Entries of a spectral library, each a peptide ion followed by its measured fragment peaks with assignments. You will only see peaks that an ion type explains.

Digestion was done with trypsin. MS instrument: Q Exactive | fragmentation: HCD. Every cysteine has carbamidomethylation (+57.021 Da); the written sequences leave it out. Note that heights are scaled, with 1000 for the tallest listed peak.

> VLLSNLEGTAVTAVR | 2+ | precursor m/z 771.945
BEGIN PEAKS
m=171.112;h=24 = internal AV
m=173.129;h=25 = internal LS-CO
m=175.119;h=196 = y1
m=185.165;h=408 = a2
m=199.180;h=55 = internal LL-CO
m=201.123;h=68 = internal LS
m=202.082;h=78 = internal SN
m=213.160;h=620 = b2
m=227.175;h=27 = internal LL
m=274.186;h=25 = y2
m=297.155;h=29 = internal LSN-H2O
m=315.166;h=112 = internal LSN
m=326.244;h=93 = b3
m=345.226;h=42 = y3
m=413.276;h=23 = b4
m=428.251;h=50 = internal LLSN
m=446.271;h=129 = y4
m=509.306;h=26 = b5-H2O
m=510.290;h=105 = b5-NH3
m=527.318;h=84 = b5
m=545.336;h=74 = y5
m=616.377;h=104 = y6
m=640.401;h=76 = b6
m=717.421;h=60 = y7
m=774.446;h=505 = y8
m=885.481;h=65 = y9-H2O
m=903.489;h=1000 = y9
m=1016.572;h=226 = y10
m=1130.611;h=247 = y11
m=1217.647;h=376 = y12
m=1330.730;h=150 = y13
END PEAKS
Assignment confidence: almost certain, 99%